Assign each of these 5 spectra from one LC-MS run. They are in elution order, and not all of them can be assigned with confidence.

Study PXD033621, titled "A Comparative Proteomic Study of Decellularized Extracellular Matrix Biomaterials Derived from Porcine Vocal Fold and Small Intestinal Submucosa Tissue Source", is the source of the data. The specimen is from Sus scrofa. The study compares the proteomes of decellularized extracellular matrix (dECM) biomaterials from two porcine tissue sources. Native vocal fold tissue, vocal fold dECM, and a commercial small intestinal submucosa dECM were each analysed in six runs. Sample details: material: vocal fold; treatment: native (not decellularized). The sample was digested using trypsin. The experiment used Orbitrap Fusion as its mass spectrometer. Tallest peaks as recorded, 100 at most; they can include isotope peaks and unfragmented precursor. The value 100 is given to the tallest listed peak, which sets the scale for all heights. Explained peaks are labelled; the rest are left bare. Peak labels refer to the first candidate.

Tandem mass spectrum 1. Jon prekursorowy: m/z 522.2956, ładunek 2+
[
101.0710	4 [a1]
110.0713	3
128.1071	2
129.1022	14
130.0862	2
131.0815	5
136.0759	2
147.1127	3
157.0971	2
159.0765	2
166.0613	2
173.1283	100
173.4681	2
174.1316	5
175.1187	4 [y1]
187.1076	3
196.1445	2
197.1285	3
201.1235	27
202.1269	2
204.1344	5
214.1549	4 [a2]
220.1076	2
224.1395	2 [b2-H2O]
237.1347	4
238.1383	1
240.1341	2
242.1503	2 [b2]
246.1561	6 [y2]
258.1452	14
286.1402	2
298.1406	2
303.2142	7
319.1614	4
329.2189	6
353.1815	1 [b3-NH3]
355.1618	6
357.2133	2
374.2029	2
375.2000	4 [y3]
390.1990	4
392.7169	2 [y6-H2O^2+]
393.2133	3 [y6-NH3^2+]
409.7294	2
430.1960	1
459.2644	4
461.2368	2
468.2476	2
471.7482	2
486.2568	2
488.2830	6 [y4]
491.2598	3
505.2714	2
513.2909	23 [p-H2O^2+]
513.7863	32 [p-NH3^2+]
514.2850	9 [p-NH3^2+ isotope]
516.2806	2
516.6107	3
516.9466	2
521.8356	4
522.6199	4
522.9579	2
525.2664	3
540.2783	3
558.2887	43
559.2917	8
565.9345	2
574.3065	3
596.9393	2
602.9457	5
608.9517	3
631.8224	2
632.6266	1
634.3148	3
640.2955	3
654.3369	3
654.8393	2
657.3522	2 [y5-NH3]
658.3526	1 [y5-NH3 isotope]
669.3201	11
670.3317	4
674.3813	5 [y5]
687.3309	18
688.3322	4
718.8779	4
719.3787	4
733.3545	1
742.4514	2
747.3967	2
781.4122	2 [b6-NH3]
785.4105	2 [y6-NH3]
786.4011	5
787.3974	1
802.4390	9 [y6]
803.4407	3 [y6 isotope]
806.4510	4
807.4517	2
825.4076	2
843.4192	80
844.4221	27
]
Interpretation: QIQK[Carboxymethyl]LEAR - 35% or QLQK[Carboxymethyl]LEAR - 35%
The sequence fits with Ile and with Leu.

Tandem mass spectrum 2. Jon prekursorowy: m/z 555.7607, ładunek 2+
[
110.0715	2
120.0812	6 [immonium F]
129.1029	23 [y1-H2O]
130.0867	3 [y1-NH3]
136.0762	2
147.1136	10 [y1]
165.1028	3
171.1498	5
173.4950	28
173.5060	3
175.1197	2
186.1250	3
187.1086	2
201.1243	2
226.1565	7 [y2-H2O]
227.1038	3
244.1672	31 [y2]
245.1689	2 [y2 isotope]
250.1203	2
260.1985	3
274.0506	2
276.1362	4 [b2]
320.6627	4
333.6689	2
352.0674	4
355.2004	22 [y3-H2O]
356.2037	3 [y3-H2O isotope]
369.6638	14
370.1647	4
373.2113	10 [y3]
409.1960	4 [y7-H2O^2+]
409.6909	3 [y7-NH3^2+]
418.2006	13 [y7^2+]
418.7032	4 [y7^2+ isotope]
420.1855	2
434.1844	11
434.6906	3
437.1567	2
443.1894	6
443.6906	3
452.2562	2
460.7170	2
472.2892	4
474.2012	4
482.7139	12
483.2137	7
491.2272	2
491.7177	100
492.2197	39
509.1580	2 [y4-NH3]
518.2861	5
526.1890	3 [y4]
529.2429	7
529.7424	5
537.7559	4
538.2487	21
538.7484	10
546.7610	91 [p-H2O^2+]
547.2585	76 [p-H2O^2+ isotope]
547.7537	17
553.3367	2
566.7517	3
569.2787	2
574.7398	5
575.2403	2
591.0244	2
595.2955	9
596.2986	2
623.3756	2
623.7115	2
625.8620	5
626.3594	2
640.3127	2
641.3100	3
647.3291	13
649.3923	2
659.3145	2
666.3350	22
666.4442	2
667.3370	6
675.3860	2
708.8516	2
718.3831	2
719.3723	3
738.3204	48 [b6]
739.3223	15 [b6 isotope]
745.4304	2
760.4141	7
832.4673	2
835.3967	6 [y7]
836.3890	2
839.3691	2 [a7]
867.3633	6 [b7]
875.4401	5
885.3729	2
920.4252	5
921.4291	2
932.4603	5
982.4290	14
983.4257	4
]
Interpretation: FQPLVDEPK with a calcium ion in place of two protons (+37.947 Da) (unlocalised) - 90%

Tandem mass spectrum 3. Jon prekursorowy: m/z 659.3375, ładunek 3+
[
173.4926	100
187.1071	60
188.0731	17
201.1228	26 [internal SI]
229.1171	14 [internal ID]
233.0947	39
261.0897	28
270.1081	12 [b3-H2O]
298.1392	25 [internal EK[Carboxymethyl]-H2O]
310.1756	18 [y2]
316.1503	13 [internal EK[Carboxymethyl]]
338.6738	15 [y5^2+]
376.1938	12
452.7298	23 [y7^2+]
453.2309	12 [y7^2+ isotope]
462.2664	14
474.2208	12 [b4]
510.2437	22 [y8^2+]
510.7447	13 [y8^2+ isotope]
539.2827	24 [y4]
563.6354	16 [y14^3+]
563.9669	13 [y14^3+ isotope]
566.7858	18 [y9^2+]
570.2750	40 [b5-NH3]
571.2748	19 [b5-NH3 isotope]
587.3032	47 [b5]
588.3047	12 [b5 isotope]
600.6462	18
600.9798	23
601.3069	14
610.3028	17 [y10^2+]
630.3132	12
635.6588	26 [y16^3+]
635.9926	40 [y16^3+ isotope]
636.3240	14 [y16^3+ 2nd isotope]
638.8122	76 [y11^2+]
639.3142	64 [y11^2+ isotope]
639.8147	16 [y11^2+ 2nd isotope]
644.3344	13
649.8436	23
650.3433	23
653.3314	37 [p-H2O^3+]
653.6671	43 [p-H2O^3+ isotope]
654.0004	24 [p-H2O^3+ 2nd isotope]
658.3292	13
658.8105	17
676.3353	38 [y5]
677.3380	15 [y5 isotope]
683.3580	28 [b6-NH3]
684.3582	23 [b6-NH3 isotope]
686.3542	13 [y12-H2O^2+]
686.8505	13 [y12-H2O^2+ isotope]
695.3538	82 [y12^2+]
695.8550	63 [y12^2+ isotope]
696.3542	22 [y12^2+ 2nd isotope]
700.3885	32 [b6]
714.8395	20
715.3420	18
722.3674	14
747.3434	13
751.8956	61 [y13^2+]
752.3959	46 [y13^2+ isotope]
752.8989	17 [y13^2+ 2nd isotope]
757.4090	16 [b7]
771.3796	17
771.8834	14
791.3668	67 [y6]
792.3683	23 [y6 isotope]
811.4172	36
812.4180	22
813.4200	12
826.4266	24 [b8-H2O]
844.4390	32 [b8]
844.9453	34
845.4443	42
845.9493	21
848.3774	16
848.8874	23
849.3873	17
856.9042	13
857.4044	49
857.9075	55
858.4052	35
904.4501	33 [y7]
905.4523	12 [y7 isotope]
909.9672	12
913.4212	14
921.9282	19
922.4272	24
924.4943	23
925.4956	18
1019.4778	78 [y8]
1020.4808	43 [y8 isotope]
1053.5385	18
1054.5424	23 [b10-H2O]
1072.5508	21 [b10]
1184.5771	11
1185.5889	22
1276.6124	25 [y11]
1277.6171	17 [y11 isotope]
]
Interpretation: ASEK[Carboxymethyl]LLGSIDIDHTQYK - 70%

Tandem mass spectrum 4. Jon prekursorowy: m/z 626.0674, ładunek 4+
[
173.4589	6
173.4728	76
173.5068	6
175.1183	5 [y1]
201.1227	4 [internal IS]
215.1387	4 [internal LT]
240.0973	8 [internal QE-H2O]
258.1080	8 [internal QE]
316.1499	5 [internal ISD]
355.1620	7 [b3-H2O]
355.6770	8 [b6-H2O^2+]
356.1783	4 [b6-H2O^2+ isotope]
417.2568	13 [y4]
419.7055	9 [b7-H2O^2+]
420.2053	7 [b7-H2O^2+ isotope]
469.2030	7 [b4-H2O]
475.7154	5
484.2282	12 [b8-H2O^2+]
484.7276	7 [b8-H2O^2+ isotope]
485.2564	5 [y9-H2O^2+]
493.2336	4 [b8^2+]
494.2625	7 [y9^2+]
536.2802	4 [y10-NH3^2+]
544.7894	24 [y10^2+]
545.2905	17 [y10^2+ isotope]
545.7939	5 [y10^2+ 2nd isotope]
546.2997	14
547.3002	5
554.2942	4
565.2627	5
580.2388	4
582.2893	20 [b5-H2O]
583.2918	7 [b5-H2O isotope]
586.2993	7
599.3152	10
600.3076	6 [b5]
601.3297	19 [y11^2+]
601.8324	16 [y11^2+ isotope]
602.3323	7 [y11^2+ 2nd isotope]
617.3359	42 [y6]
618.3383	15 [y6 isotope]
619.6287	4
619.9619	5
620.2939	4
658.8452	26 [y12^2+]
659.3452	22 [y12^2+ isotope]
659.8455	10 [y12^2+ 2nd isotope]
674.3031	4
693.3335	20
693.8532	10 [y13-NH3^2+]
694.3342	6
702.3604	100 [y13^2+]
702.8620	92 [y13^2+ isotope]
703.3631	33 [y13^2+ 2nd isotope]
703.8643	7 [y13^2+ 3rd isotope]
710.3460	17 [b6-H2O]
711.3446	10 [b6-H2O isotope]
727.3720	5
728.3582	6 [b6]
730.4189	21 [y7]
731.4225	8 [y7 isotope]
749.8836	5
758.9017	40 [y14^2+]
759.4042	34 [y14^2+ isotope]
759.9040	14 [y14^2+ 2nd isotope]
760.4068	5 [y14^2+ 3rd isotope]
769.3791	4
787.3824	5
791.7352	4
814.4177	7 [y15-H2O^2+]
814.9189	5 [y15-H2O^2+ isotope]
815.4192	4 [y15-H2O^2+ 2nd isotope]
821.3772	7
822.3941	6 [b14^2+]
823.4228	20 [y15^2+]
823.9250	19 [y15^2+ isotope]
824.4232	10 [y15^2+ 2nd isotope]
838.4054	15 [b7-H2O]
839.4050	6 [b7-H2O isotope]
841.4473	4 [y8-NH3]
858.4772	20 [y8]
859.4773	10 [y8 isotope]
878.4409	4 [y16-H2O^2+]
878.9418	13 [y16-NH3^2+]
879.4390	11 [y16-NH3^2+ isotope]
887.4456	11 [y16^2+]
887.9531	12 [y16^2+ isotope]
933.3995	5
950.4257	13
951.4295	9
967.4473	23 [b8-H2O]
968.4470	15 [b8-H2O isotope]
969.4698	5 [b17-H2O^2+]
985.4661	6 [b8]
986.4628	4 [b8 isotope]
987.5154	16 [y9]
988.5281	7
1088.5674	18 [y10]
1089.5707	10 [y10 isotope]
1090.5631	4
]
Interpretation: EN[Deamidated]KNLQQEISDLTEQIAEGGKR - 75% or ENKN[Deamidated]LQQEISDLTEQIAEGGKR - 20%
These differ only in where the modification sits.

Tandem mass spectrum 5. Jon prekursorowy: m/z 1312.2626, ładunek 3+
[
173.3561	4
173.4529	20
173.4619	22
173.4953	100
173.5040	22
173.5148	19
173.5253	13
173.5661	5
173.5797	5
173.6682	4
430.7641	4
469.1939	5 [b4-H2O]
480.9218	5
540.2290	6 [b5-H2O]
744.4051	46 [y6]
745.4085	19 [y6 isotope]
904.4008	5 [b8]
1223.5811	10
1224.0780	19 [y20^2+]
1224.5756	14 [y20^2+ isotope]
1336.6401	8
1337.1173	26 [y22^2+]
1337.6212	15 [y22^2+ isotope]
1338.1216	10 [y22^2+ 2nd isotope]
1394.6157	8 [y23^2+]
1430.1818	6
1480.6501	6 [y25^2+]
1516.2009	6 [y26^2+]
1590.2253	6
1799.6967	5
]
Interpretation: EIEDAAQFATADPEPPLEELGYHIYC[Carboxymethyl]N[Deamidated]DPPFEVR - 45%